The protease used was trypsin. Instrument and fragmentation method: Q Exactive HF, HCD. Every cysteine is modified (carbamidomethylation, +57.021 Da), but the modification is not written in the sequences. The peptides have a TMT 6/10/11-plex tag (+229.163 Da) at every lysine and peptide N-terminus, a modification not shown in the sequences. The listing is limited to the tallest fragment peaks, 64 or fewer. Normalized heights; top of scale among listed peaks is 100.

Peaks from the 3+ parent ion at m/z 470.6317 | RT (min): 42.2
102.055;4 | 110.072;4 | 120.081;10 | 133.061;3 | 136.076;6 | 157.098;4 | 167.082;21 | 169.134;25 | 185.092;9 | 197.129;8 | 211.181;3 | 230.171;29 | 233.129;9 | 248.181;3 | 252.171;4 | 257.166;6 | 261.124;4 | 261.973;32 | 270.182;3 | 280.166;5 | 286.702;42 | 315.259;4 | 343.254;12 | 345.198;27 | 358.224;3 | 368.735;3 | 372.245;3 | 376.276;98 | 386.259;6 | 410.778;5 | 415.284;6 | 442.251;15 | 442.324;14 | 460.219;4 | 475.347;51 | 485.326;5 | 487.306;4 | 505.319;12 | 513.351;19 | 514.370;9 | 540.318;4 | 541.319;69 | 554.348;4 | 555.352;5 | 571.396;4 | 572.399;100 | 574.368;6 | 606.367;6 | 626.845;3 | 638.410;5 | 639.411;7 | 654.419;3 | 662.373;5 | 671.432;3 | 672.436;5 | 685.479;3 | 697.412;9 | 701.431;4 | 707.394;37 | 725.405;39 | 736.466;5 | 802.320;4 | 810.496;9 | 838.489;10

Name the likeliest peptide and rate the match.
DPVPSLPVK
Estimated confidence: 0.99

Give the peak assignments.
- 572.399: y3
- 376.276: y1
- 541.319: b3
- 475.347: y2
- 286.702: y3++
- 725.405: b5
- 707.394: b5-H2O
- 230.171: tag ion
- 345.198: b1
- 169.134: internal-PV-CO
- 167.082: internal-PS-H2O
- 442.251: b2
- 838.489: b6
- 697.412: a5
- 185.092: internal-PS
- 810.496: a6
- 197.129: internal-PV
- 157.098: internal-PS-CO
- 685.479: y4

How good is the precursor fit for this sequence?
Theory gives m/z 470.6305; the error is then +2.6 ppm.

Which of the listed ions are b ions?
b1, b2, b3, b5 and b6.